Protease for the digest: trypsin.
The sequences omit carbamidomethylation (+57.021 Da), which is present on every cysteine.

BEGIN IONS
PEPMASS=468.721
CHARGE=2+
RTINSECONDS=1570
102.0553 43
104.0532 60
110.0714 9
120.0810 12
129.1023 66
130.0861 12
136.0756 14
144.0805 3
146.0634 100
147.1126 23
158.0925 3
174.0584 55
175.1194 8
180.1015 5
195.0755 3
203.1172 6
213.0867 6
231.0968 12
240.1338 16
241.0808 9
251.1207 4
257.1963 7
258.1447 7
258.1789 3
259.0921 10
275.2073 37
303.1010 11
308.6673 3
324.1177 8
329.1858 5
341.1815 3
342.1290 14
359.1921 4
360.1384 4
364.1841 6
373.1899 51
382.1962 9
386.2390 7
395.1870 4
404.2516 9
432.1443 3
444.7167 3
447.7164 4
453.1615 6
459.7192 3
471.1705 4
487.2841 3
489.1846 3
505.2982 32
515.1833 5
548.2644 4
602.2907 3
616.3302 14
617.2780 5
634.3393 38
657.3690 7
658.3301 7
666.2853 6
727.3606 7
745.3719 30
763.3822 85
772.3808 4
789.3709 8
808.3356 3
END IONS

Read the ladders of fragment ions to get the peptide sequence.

The precursor at m/z 468.721 with charge 2+ has a neutral mass of 935.427 Da.

With water plus a proton (19.018) as the starting point, the y ladder from the C-terminus reads:
y1 147.1126: +128.0948 = K
y2 275.2073: +128.0947 = K
y3 404.2516: +129.0443 = E
y4 505.2982: +101.0466 = T
y5 634.3393: +129.0411 = E
y6 763.3822: +129.0429 = E
End of the y ladder to MH+: 173.05 = M with the terminal +42.01

We read the b series from the N-terminus, starting from a proton (1.007):
b1 174.0584: +173.0511 = M with the terminal +42.01
b2 303.1010: +129.0426 = E
b3 432.1443: +129.0433 = E

Assigned peptide (+42.01)-MEETEKK, theoretical mass 935.427 Da.

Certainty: secure, 99%
Annotation:
- a1, 146.0634
- y6, 763.3822
- y1-H2O, 129.1023
- imm M, 104.0532
- b1, 174.0584
- y6-H2O²⁺, 373.1899
- imm E, 102.0553
- y5, 634.3393
- y2, 275.2073
- y4, 505.2982
- y6-H2O, 745.3719
- y1, 147.1126
- internal-EK-H2O, 240.1338
- internal-EET-H2O, 342.1290
- y5-H2O, 616.3302
- y1-NH3, 130.0861
- internal-ET, 231.0968
- b2, 303.1010
- internal-EE, 259.0921
- y6²⁺, 382.1962
- y3, 404.2516
- internal-EE-H2O, 241.0808
- y3-H2O, 386.2390
- internal-EK, 258.1447
- y2-H2O, 257.1963
- internal-ET-H2O, 213.0867
- b4-H2O, 515.1833
- internal-TEK, 359.1921
- internal-EET, 360.1384
- y5-H2O²⁺, 308.6673
- b3, 432.1443
- y2-NH3, 258.1789
- y4-H2O, 487.2841
- internal-TEK-H2O, 341.1815
- parent-H2O²⁺, 459.7192
- internal-EETE, 489.1846